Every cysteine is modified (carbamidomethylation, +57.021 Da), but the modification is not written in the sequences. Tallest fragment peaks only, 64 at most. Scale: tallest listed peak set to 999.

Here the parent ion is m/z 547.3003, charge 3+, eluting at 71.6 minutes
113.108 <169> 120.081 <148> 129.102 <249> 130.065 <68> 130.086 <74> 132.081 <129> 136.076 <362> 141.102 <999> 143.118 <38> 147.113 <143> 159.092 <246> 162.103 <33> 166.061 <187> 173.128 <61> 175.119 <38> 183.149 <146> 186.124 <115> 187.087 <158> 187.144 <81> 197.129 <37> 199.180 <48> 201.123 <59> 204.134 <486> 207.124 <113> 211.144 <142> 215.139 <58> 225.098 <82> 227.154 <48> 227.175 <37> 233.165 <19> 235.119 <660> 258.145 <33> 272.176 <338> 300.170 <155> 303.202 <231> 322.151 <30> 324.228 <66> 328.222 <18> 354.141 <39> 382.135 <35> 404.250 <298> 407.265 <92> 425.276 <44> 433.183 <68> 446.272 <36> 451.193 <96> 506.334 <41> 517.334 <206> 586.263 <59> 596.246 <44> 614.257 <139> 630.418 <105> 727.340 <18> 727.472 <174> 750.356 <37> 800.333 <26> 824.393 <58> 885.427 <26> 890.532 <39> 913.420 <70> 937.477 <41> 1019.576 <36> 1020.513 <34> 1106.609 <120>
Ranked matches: {"IWPHSEYPLITVGK": "99%"}
Mods: none; Theoretical neutral mass: 1638.8770 Da; Precursor mass error: +1.3 ppm; Intensity explained: 49%; Backbone bonds with an ion: 11 of 13; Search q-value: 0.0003; Peptide ends: one end was not made by the enzyme; Stretches of unproven order: I1-W2, P3-H4
Explained peaks:
129.102  y1-18
130.086  y1-17
136.076  Imm-Y
147.113  y1
159.092  Imm-W
186.124  y2-18
204.134  y2
258.145  int. TVG
272.176  a2
300.170  b2
303.202  y3
322.151  int. PHS
324.228  int. PLI
328.222  int. LIT
354.141  int. HSE
404.250  y4
425.276  int. PLIT
451.193  int. PHSE
517.334  y5
614.257  int. PHSEY
630.418  y6
727.472  y7
750.356  b6
885.427  a7
890.532  y8
913.420  b7
1019.576  y9
1106.609  y10

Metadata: The protease used was trypsin. Measured on Q Exactive.